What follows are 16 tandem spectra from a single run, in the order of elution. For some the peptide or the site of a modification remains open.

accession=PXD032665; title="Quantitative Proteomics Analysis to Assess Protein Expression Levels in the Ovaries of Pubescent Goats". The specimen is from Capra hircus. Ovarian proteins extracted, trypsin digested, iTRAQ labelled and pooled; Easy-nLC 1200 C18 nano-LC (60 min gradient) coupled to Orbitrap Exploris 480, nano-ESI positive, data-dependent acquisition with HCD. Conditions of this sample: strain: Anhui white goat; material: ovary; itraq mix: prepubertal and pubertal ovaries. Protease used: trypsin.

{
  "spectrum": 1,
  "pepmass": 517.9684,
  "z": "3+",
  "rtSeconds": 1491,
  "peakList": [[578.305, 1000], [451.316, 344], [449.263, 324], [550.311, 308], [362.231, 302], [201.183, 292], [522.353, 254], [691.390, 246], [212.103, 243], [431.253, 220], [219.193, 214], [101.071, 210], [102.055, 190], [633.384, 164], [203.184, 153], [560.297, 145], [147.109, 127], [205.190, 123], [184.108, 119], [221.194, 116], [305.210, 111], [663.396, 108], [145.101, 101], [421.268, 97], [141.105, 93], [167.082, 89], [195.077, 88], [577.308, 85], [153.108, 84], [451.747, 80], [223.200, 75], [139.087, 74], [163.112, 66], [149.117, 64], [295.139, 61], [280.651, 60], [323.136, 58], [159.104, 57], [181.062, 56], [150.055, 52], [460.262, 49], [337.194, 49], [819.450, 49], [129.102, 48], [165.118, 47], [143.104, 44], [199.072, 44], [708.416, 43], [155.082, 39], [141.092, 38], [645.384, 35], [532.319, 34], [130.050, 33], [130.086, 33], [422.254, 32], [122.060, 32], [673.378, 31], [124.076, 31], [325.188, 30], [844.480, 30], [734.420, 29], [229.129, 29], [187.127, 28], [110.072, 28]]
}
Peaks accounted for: none
Possible sequences: no peptide assigned
Measured neutral mass: 1550.883 Da

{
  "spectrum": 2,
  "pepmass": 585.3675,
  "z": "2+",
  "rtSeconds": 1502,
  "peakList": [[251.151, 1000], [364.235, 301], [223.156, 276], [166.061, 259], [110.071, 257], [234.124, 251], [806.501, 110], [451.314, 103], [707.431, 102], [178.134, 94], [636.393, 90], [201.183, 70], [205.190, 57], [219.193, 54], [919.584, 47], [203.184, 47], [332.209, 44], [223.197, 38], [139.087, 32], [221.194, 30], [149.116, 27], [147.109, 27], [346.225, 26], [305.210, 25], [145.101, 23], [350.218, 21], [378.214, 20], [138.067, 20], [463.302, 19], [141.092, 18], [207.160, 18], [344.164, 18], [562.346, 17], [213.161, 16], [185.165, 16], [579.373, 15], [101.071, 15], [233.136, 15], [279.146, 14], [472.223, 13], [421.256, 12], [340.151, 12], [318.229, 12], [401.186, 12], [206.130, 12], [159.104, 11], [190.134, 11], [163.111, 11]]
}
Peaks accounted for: Q immonium (101.071); H immonium (110.071); int. IV-CO (185.165); int. IV (213.161); a2 (223.156); b2-H2O (233.136); b2 (251.151); tag ion (305.210); b3-H2O (346.225); int. HIV (350.218); b3 (364.235); int. HIVA (421.256); y1 (451.314); b4 (463.302); y2-NH3 (562.346); y2 (579.373); y3 (636.393); y4 (707.431); y5 (806.501); y6 (919.584)
Possible sequences: {"LHIVAGQK[iTRAQ8plex]": 0.99}
Explained intensity: 66%
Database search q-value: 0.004
Measured neutral mass: 1168.720 Da

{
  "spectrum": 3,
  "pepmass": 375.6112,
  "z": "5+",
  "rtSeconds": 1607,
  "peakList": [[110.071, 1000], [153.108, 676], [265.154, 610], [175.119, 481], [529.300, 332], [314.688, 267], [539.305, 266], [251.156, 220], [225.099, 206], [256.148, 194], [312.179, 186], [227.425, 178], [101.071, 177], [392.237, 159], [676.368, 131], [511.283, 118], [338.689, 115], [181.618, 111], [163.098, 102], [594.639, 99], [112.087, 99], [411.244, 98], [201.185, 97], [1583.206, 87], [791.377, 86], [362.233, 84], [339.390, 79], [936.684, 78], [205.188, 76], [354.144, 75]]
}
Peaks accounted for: Q immonium (101.071); H immonium (110.071); R-NH3 immonium (112.087); y1 (175.119); b2-H2O²⁺ (256.148); b2²⁺ (265.154); y2 (312.179); b3²⁺ (314.688); y5²⁺ (338.689); b4-H2O²⁺ (362.233); y3 (411.244); b2-H2O (511.283); b2 (529.300); y4 (539.305); y5 (676.368); y6 (791.377)
Possible sequences: {"[iTRAQ8plex]-SHVLQLTN[Deamidated]HQVHR": 0.80, "[iTRAQ8plex]-SHVLQ[Deamidated]LTNHQVHR": 0.05}
Measured neutral mass: 1873.020 Da

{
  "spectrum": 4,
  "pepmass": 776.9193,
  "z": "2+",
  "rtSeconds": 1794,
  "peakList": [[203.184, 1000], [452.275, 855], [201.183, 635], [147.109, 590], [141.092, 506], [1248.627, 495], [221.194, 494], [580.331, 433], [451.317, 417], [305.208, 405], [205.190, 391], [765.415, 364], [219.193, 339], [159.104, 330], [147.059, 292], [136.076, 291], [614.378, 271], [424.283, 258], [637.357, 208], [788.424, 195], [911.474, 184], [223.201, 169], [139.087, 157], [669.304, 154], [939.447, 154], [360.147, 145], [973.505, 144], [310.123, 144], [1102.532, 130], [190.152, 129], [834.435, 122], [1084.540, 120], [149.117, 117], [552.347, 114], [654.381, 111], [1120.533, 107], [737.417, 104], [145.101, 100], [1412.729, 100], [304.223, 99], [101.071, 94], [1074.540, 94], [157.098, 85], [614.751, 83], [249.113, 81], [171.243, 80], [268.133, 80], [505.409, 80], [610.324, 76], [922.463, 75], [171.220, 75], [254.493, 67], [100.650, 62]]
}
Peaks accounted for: Q immonium (101.071); Y immonium (136.076); a1 (424.283); y1 (451.317); b1 (452.275); a2 (552.347); b2 (580.331); y2 (614.378); b3 (637.357); a4 (737.417); b4 (765.415); y3 (788.424); b5 (939.447); y5 (973.505); y6-NH3 (1084.540); b6 (1102.532)
Possible sequences: {"[iTRAQ8plex]-FQGQC[Propionamide]YK[iTRAQ8plex]": 0.90}
Explained intensity: 33%
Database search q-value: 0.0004
Measured neutral mass: 1551.824 Da

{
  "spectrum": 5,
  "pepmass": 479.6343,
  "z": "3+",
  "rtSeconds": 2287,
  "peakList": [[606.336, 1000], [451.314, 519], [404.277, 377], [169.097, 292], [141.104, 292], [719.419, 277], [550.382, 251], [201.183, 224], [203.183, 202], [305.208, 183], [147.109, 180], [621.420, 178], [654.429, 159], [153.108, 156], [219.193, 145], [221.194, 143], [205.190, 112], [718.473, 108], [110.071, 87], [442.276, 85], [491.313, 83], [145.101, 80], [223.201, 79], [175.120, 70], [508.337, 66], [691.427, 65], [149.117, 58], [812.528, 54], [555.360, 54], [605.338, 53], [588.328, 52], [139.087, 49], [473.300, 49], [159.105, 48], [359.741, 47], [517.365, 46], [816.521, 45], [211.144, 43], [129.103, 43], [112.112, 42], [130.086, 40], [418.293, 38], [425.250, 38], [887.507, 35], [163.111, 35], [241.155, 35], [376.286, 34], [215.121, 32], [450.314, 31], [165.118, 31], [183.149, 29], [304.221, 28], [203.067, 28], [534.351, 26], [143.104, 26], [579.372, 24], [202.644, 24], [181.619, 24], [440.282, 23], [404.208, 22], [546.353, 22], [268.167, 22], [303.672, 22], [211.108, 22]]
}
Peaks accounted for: int. PA (169.097); int. LP-CO (183.149); int. SN[Deamidated] (203.067); int. LP (211.144); tag ion (305.208); y4²⁺ (359.741); a1 (376.286); b1 (404.277); y1 (451.314); b2-H2O (473.300); b2 (491.313); y2 (550.382); b3-H2O (588.328); b3 (606.336); y3 (621.420); a4 (691.427); y4 (718.473); b4 (719.419); b6 (887.507)
Possible sequences: {"[iTRAQ8plex]-VSN[Deamidated]LPAVK[iTRAQ8plex]": 0.99}
Explained intensity: 54%
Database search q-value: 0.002
Measured neutral mass: 1435.881 Da

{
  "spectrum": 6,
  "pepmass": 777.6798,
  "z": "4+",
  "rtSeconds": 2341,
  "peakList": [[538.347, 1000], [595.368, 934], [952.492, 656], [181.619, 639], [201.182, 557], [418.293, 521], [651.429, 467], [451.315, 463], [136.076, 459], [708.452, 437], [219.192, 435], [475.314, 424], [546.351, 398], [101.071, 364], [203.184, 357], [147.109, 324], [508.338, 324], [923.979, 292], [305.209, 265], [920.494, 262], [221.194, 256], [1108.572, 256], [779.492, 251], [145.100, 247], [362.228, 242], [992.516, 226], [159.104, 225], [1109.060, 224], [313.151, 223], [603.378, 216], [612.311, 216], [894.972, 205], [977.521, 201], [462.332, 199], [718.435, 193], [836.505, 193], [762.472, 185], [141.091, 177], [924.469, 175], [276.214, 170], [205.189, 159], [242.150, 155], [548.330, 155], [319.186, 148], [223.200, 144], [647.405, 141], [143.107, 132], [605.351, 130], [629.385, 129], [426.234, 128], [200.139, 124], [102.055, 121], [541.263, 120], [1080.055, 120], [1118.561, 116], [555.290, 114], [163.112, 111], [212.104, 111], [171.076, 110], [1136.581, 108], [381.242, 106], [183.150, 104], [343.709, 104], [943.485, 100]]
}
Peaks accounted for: Q immonium (101.071); E immonium (102.055); Y immonium (136.076); tag ion (305.209); int. PTN (313.151); y4-H2O²⁺ (381.242); b1 (418.293); int. PTNI (426.234); y1 (451.315); y2 (538.347); b2 (546.351); b3-H2O (629.385); b3 (647.405); y3 (651.429); b4 (718.435); y4-NH3 (762.472); y4 (779.492); b6 (920.494); b11-H2O²⁺ (943.485); b11²⁺ (952.492); b12-NH3²⁺ (992.516); b14²⁺ (1108.572); b8-H2O (1118.561); b8 (1136.581)
Possible sequences: {"[iTRAQ8plex]-LQTASDESYK[iTRAQ8plex]D[Carbamidomethyl]PTNIQLSK[iTRAQ8plex]": 0.30, "[iTRAQ8plex]-LQTASDE[Carbamidomethyl]SYK[iTRAQ8plex]DPTNIQLSK[iTRAQ8plex]": 0.25, "[iTRAQ8plex]-LQTASD[Carbamidomethyl]ESYK[iTRAQ8plex]DPTNIQLSK[iTRAQ8plex]": 0.10}
The doubt is over which residue is modified.
Measured neutral mass: 3106.690 Da

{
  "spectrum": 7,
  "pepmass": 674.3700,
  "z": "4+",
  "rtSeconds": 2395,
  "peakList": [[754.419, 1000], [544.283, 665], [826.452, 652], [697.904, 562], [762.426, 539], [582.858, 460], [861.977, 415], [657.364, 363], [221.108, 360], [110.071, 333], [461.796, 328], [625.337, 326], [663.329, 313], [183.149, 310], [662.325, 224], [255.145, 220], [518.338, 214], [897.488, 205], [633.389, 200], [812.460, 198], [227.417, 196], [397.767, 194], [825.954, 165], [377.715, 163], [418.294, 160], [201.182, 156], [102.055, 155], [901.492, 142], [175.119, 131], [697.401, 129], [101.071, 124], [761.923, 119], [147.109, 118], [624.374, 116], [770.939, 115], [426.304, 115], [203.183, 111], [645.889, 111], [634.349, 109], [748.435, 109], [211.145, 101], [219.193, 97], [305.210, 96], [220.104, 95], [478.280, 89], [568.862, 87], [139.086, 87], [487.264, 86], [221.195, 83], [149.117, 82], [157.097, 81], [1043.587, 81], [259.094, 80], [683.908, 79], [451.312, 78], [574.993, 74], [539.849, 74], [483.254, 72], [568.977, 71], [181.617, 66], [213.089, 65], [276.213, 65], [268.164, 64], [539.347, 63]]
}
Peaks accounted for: none
Possible sequences: unassigned
Measured neutral mass: 2693.451 Da

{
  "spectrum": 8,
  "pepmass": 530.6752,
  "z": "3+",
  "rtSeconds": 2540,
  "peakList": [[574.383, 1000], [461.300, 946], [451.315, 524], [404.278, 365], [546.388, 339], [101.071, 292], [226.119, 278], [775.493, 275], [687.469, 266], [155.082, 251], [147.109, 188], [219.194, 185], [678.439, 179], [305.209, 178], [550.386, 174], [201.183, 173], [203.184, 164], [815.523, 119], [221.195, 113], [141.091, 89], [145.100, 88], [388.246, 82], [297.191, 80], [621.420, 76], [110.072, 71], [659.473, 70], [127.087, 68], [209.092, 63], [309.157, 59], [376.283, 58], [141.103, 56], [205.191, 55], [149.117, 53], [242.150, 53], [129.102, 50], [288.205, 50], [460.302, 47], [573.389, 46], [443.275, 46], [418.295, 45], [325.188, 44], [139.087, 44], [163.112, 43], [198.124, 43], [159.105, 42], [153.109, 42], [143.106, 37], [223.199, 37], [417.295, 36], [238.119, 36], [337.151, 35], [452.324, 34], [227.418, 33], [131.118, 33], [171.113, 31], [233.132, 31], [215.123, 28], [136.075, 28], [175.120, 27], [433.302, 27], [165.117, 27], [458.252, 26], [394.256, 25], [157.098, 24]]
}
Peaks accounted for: Q immonium (101.071); int. PG-CO (127.087); int. PG (155.082); int. GL (171.113); int. QP-CO (198.124); int. QP (226.119); int. IQ (242.150); tag ion (305.209); int. PGAV (325.188); a1 (376.283); y5²⁺ (388.246); b1 (404.278); a2 (433.302); y1 (451.315); b2 (461.300); a3 (546.388); y2 (550.386); b3 (574.383); y3 (621.420); a4 (659.473); y4 (678.439); b4 (687.469); y5 (775.493); b5 (815.523)
Possible sequences: {"[iTRAQ8plex]-VGLIQPGAVK[iTRAQ8plex]": 0.99}
Explained intensity: 71%
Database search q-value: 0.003
Measured neutral mass: 1589.004 Da

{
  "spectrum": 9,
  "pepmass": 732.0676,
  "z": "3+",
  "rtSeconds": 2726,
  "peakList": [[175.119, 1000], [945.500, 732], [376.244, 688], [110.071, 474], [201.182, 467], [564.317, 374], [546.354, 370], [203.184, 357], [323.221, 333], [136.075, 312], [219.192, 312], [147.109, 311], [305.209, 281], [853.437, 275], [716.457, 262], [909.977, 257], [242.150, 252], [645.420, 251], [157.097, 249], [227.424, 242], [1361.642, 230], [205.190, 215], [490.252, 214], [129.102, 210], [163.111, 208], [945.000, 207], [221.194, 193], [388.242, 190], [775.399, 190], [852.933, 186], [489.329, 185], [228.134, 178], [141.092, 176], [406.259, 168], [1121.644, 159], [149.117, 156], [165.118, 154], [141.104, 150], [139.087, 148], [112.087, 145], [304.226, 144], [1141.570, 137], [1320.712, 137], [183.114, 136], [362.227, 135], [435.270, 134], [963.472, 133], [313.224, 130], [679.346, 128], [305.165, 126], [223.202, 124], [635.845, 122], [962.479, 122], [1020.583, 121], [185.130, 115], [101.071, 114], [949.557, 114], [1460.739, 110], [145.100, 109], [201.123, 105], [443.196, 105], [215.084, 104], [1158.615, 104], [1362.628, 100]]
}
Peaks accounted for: R-NH3 immonium (112.087); y1 (175.119); int. GVA (228.134); y2-NH3 (305.165); b1 (376.244); y3 (435.270); b2 (489.329); y8²⁺ (490.252); b3 (546.354); y4 (564.317); b4 (645.420); y5 (679.346); b5 (716.457); y17²⁺ (852.933); y17²⁺+i (853.437); y8-NH3 (962.479); y13-NH3 (1361.642)
Possible sequences: {"[iTRAQ8plex]-ALGVAVGGGVEGSRDELFR via the M+1 peak": 0.99}
Explained intensity: 34%
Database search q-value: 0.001
Measured neutral mass: 2193.181 Da (M+1 peak)

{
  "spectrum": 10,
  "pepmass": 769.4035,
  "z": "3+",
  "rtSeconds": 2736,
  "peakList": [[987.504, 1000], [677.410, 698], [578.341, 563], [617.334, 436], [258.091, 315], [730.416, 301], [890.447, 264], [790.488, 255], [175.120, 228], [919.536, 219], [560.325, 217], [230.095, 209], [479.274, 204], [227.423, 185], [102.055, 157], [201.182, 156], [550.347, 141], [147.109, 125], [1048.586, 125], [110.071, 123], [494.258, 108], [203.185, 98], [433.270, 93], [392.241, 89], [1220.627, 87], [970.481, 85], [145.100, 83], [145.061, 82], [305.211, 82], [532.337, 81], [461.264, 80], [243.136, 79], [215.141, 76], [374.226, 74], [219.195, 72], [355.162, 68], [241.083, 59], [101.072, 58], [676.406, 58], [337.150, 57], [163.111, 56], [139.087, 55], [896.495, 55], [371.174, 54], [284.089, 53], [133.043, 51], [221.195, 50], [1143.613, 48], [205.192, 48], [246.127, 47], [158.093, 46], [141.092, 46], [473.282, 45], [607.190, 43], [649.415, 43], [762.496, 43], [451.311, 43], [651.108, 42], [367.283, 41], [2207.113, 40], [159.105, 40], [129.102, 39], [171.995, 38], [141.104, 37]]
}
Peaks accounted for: Q immonium (101.072); E immonium (102.055); C(cam) immonium (133.043); int. GS (145.061); y1-NH3 (158.093); y1 (175.120); int. PC[Carbamidomethyl]-CO (230.095); int. PC[Carbamidomethyl] (258.091); tag ion (305.211); int. PC[Carbamidomethyl]I (371.174); b1 (392.241); b2-H2O (461.264); y4 (473.282); b2 (479.274); y9²⁺ (494.258); a3 (550.347); y5 (560.325); b3 (578.341); y6 (617.334); a4 (649.415); b4 (677.410); y7 (730.416); a5 (762.496); b5 (790.488); y8 (890.447); b6 (919.536); y9-NH3 (970.481); y9 (987.504); b7 (1048.586); y11 (1143.613); b9 (1220.627)
Possible sequences: {"[iTRAQ8plex]-SSVVLEEN[Deamidated]GVPC[Carbamidomethyl]IGSGQLR": 0.90}
Explained intensity: 74%
Measured neutral mass: 2305.189 Da

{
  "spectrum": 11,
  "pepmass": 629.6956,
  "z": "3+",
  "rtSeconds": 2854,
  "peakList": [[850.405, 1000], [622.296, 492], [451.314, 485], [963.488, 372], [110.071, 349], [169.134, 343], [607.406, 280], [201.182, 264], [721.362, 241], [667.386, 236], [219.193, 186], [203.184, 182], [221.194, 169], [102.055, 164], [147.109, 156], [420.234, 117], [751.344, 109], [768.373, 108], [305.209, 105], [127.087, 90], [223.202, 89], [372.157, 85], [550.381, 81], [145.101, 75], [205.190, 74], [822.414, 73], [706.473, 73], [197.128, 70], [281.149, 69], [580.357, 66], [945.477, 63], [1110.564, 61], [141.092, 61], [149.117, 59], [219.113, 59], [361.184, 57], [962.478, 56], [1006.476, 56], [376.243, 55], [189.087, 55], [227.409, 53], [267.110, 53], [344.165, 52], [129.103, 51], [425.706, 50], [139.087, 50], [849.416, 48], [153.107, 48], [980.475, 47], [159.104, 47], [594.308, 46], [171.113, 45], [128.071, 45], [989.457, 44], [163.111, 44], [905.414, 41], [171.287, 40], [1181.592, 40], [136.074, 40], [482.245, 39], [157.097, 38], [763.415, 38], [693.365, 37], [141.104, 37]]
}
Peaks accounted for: E immonium (102.055); int. VG-CO (129.103); int. VG (157.097); int. AV (171.113); int. FA (219.113); tag ion (305.209); b1 (420.234); y1 (451.314); y2 (550.381); y3 (607.406); b3 (622.296); a4 (693.365); y4 (706.473); b4 (721.362); a5 (822.414); b5 (850.405); b6-H2O (945.477); b6 (963.488); b7 (1110.564); b8 (1181.592)
Possible sequences: {"[iTRAQ8plex]-N[Deamidated]SDVEIFAVGVK[iTRAQ8plex]": 0.99}
Explained intensity: 49%
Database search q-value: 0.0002
Measured neutral mass: 1886.065 Da

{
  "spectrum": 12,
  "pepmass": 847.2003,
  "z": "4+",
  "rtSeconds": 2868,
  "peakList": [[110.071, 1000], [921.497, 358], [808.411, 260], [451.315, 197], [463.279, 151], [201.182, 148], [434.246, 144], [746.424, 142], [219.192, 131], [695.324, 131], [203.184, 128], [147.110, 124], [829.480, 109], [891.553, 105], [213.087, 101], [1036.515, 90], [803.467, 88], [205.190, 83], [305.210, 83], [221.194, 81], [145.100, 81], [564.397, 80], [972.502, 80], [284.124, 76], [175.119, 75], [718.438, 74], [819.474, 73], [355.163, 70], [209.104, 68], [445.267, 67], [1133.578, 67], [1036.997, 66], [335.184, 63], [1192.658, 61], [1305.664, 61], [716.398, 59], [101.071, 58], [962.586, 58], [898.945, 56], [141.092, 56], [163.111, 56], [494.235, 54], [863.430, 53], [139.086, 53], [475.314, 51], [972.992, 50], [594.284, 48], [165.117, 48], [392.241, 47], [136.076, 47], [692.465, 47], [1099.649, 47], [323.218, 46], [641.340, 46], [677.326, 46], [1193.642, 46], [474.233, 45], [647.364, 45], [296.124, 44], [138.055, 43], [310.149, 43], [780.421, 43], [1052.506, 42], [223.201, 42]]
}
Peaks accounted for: Q immonium (101.071); H immonium (110.071); int. AH (209.104); int. PD (213.087); int. PDA (284.124); tag ion (305.210); int. TAH (310.149); int. PDAA (355.163); y1 (451.315); y2 (564.397); b2 (594.284); b3-H2O (677.326); y3 (692.465); b3 (695.324); a4 (780.421); b4 (808.411); b13²⁺ (863.430); y5 (891.553); b14²⁺ (898.945); b5 (921.497); y6 (962.586); b16²⁺ (1036.515); y7 (1099.649); b7 (1133.578); b9 (1305.664)
Possible sequences: {"[iTRAQ8plex]-EC[Carbamidomethyl]TLLPDTAHPDAAFQLTHAAQQLK[iTRAQ8plex] via the M+1 peak": 0.95}
Explained intensity: 53%
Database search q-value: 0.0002
Measured neutral mass: 3384.772 Da (M+1 peak)

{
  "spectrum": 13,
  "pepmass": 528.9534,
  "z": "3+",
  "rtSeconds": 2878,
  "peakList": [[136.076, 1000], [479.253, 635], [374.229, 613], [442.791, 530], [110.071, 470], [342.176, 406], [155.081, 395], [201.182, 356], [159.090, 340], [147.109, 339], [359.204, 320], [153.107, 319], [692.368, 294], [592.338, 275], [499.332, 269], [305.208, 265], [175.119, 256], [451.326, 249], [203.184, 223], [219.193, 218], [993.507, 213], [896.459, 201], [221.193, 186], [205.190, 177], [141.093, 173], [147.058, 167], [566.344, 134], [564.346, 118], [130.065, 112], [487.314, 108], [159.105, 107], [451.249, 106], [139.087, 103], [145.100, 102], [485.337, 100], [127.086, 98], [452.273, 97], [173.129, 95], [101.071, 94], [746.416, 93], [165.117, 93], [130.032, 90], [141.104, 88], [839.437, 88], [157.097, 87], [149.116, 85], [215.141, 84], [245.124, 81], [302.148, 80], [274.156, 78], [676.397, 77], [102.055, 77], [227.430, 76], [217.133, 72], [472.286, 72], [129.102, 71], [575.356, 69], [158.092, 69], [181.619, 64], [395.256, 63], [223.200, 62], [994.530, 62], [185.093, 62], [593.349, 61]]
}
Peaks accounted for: Y immonium (136.076); y1-NH3 (158.092); y1 (175.119); y2-NH3 (245.124); int. PGF (302.148); y3-NH3 (342.176); y3 (359.204); y4 (472.286); b1 (479.253); a2 (564.346); b2 (592.338); y6 (692.368); b4 (746.416); y7 (839.437); y8 (896.459); y9 (993.507)
Possible sequences: {"[iTRAQ8plex]-C[Propionamide]LPGFYGLPSR": 0.90}
Explained intensity: 35%
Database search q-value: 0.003
Measured neutral mass: 1583.838 Da

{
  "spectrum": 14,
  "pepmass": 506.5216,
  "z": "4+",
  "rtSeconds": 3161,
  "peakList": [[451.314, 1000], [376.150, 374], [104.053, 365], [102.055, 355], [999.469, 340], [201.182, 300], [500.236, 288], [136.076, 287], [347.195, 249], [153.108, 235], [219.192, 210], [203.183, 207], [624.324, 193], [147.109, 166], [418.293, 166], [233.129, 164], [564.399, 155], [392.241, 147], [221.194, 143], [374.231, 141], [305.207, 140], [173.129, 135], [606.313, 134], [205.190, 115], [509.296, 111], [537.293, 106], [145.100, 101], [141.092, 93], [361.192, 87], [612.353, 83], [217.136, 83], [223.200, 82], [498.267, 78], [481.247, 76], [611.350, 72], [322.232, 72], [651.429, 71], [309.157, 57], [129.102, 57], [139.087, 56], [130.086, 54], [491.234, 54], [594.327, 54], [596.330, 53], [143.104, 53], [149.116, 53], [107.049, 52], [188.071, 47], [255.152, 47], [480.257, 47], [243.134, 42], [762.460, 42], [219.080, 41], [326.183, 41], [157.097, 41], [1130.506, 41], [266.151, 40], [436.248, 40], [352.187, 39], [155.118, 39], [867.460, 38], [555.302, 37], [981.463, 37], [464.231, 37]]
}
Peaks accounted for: E immonium (102.055); M immonium (104.053); Y immonium (136.076); tag ion (305.207); int. PYD (376.150); b1 (392.241); y1 (451.314); b2-H2O (537.293); b2 (555.302); y2 (564.399); a3 (596.330); b3-H2O (606.313); b3 (624.324); y3 (651.429); y4-H2O (762.460); b6-H2O (981.463); b6 (999.469); b7 (1130.506)
Possible sequences: {"[iTRAQ8plex]-SYS[Dehydrated]PYDMLESIK[iTRAQ8plex]": 0.85}
Explained intensity: 46%
Measured neutral mass: 2022.057 Da

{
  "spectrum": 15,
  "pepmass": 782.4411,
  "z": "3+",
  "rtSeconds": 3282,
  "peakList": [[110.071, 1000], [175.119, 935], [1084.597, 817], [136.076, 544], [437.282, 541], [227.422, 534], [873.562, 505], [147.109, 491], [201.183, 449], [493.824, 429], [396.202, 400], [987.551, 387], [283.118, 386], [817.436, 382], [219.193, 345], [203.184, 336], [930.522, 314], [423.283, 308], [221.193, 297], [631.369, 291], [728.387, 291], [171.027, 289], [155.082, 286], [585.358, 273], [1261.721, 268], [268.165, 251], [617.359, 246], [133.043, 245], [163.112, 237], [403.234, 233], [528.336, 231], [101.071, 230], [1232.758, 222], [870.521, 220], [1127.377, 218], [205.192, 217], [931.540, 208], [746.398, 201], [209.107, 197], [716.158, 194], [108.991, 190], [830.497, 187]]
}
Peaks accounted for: C(cam) immonium (133.043); y1 (175.119); int. PGL (268.165); y3 (403.234); b4²⁺ (437.282); b5²⁺ (493.824); y5 (617.359); y6-H2O (728.387); y6 (746.398); y7 (817.436); b4 (873.562); y8 (930.522); y9 (987.551); y10 (1084.597)
Possible sequences: {"[iTRAQ8plex]-RWLLLC[Carbamidomethyl]NPGLAETIVER via the M+1 peak": 0.98}
Explained intensity: 39%
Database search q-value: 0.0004
Measured neutral mass: 2344.301 Da (M+1 peak)

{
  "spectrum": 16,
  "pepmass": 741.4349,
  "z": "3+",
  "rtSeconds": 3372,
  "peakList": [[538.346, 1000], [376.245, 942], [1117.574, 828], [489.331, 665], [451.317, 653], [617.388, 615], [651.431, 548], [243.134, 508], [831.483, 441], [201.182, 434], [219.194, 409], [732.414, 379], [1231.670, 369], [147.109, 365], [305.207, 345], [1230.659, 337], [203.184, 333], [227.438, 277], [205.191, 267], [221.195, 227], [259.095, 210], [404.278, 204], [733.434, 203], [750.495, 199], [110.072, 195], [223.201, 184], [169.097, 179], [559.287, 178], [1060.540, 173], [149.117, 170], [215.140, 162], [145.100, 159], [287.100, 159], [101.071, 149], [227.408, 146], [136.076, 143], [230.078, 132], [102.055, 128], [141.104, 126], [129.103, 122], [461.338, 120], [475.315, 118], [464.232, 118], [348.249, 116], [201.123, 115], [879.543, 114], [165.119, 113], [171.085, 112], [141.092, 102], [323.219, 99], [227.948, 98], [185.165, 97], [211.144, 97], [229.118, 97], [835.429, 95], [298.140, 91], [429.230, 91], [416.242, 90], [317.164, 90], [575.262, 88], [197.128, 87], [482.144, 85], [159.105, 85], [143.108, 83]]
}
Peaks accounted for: Q immonium (101.071); E immonium (102.055); int. LS (201.123); int. LE-CO (215.140); int. EV (229.118); int. LE (243.134); a1 (348.249); b1 (376.245); int. EVLS (429.230); y1 (451.317); a2 (461.338); b2 (489.331); y2 (538.346); b3 (617.388); y3 (651.431); b4 (732.414); y4 (750.495); b5 (831.483); y5 (879.543); b7 (1060.540); b8 (1117.574); b9 (1230.659); b9+i (1231.670)
Possible sequences: {"[iTRAQ8plex]-AIQN[Deamidated]VNDGILEVLSK[iTRAQ8plex]": 0.99}
Explained intensity: 56%
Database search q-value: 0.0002
Measured neutral mass: 2221.283 Da